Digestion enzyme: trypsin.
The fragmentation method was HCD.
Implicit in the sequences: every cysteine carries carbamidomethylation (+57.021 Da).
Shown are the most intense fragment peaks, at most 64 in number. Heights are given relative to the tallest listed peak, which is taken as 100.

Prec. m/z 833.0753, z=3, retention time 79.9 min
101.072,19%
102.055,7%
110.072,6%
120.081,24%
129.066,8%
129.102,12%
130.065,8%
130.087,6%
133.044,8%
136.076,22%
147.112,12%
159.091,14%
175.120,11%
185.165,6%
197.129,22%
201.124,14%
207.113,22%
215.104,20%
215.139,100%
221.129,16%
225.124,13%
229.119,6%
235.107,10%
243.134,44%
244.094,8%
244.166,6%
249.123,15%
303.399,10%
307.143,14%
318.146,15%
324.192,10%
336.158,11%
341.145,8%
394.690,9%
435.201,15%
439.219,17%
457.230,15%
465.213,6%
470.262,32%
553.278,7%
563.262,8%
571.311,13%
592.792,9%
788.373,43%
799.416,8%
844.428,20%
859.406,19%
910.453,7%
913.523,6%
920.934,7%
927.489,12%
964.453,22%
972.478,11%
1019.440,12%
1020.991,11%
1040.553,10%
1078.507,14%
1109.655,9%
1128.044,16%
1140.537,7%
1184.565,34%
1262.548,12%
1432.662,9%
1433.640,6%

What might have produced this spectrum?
{"EIVDISGLTHGIGWCAPQQGACK": "near certain, 99%"}

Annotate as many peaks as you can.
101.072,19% immonium Q
102.055,7% a1
110.072,6% immonium H
120.081,24% unknown
129.066,8% GA internal
129.102,12% y1-H2O
130.065,8% unknown
130.087,6% y1-NH3
133.044,8% immonium C(cam)
136.076,22% unknown
147.112,12% y1
159.091,14% immonium W
175.120,11% unknown
185.165,6% unknown
197.129,22% unknown
201.124,14% IS internal
207.113,22% unknown
215.104,20% VD internal
215.139,100% a2
221.129,16% unknown
225.124,13% b2-H2O
229.119,6% DI internal
235.107,10% unknown
243.134,44% b2
244.094,8% unknown
244.166,6% unknown
249.123,15% unknown
303.399,10% unknown
307.143,14% y2
318.146,15% unknown
324.192,10% b3-H2O
336.158,11% unknown
341.145,8% unknown
394.690,9% y7(2+)
435.201,15% y4
439.219,17% b4-H2O
457.230,15% b4
465.213,6% unknown
470.262,32% unknown
553.278,7% unknown
563.262,8% y5
571.311,13% unknown
592.792,9% unknown
788.373,43% y7
799.416,8% unknown
844.428,20% unknown
859.406,19% y8
910.453,7% unknown
913.523,6% unknown
920.934,7% y17(2+)
927.489,12% unknown
964.453,22% y18(2+)
972.478,11% unknown
1019.440,12% y9
1020.991,11% y19(2+)
1040.553,10% unknown
1078.507,14% y20(2+)
1109.655,9% unknown
1128.044,16% y21(2+)
1140.537,7% unknown
1184.565,34% unknown
1262.548,12% y11
1432.662,9% unknown
1433.640,6% unknown

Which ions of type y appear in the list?
y1, y2, y4, y5, y7, y8, y9, y11, y17, y18, y19, y20 and y21.

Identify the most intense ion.
The peak at m/z 215.139 comes from a2, that is, the first 2 residues (EI), charge 1+, minus CO.